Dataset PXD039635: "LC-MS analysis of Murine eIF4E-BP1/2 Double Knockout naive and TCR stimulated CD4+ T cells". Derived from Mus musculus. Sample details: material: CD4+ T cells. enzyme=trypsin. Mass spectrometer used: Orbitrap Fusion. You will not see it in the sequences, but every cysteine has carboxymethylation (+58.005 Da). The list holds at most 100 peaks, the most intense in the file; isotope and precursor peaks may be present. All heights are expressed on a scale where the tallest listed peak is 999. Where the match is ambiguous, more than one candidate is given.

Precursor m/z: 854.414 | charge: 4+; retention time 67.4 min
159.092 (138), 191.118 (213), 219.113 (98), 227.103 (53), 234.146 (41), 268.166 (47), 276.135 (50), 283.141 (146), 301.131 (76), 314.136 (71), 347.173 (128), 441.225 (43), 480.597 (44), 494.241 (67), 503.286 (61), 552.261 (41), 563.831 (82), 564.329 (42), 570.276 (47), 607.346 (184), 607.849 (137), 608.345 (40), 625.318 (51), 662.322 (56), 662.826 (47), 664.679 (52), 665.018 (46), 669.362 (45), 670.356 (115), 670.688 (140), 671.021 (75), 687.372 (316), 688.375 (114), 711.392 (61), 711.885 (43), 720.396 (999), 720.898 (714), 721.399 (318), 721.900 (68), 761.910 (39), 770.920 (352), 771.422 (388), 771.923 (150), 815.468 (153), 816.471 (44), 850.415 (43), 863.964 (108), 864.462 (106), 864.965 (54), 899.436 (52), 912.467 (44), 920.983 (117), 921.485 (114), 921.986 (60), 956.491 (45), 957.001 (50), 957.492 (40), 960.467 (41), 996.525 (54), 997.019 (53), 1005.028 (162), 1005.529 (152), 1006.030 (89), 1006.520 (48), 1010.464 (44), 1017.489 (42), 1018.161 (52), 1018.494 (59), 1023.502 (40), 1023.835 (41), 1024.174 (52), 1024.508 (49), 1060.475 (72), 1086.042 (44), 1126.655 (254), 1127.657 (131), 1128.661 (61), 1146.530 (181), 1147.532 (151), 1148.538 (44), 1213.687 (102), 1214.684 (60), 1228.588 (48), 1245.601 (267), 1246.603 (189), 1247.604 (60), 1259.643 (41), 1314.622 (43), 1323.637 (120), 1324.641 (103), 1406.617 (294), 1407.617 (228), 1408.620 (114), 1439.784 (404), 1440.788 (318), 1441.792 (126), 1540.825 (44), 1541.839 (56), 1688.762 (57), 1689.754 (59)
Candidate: AFQFVETHGEVCPANWTPESPTIKPSPTASK
Match confidence: 0.99
Bond coverage: 19 of 30
Order not shown by the fragments: A1-F2, V5-H8, P18-E19, P21-I23, P25-S26, P27-A29, S30-K31
Fragment matches:
m/z 234.15: y2
m/z 503.29: y5
m/z 687.37: y7
m/z 815.47: y8
m/z 1126.66: y11
m/z 563.83: y11^2+
m/z 1213.69: y12
m/z 607.35: y12^2+
m/z 1439.78: y14
m/z 720.40: y14^2+
m/z 480.60: y14^3+
m/z 1540.83: y15
m/z 770.92: y15^2+
m/z 863.96: y16^2+
m/z 920.98: y17^2+
m/z 956.49: y18^2+
m/z 1005.03: y19^2+
m/z 670.36: y19^3+
m/z 1023.50: y28^3+
m/z 219.11: b2
m/z 347.17: b3
m/z 494.24: b4
m/z 960.47: b8
m/z 1017.49: b9
m/z 1146.53: b10
m/z 1245.60: b11
m/z 1406.62: b12
m/z 1688.76: b15
m/z 669.36: y7-18
m/z 711.39: y14-18^2+
m/z 711.89: y14-17^2+
m/z 761.91: y15-18^2+
m/z 912.47: y17-17^2+
m/z 996.53: y19-17^2+
m/z 1228.59: b11-17
m/z 191.12: a2
m/z 227.10: int. PE
m/z 276.14: int. FQ
m/z 283.14: int. PAN
m/z 301.13: int. NW
m/z 314.14: int. PES
m/z 159.09: imm(W)
m/z 564.33: y11^2+ iso1
m/z 607.85: y12^2+ iso1
m/z 670.69: y19^3+ iso1
m/z 671.02: y19^3+ iso2
m/z 688.38: y7 iso1
m/z 720.90: y14^2+ iso1
m/z 721.40: y14^2+ iso2
m/z 721.90: y14^2+ iso3
m/z 771.42: y15^2+ iso1
m/z 771.92: y15^2+ iso2
m/z 816.47: y8 iso1
m/z 864.46: y16^2+ iso1
m/z 864.97: y16^2+ iso2
m/z 921.49: y17^2+ iso1
m/z 921.99: y17^2+ iso2
m/z 957.00: y18^2+ iso1
m/z 997.02: y19-17^2+ iso1
m/z 1005.53: y19^2+ iso1
m/z 1006.03: y19^2+ iso2
m/z 1023.84: y28^3+ iso1
m/z 1024.17: y28^3+ iso2
m/z 1024.51: y28^3+ iso3
m/z 1127.66: y11 iso1
m/z 1128.66: y11 iso2
m/z 1147.53: b10 iso1
m/z 1148.54: b10 iso2
m/z 1214.68: y12 iso1
m/z 1246.60: b11 iso1
m/z 1247.60: b11 iso2
m/z 1407.62: b12 iso1
m/z 1408.62: b12 iso2
m/z 1440.79: y14 iso1
m/z 1441.79: y14 iso2
m/z 1541.84: y15 iso1
m/z 1689.75: b15 iso1